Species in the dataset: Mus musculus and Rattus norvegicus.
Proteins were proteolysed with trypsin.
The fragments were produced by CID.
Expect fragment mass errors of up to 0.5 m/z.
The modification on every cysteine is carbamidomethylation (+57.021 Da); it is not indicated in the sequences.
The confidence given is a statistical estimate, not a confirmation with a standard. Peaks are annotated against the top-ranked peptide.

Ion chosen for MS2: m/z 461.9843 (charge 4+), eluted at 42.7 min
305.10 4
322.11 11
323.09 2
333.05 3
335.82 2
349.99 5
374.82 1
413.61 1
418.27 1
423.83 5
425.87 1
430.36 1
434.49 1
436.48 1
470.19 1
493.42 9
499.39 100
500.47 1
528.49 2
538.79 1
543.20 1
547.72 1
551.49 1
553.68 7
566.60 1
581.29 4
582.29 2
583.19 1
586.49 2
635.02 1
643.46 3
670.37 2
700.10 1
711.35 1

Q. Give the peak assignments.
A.
| m/z | ion |
|---|---|
| 499.39 | y13+++ |
| 322.11 | a2 |
| 493.42 | y13-H2O+++ |
| 553.68 | y14+++ |
| 349.99 | b2 |
| 643.46 | y11++ |

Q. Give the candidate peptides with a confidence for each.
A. WYPLKEQTESIEHGK, probability 99%

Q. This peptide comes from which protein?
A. Protein piccolo (Pclo, Q9QYX7, Mus musculus), residues 4750 to 4764.

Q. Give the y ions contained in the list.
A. y11, y13 and y14.

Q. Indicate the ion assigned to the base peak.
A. The signal at m/z 499.39 corresponds to y13+++, namely the last 13 residues (PLKEQTESIEHGK), charge 3+.

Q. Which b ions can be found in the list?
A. b2.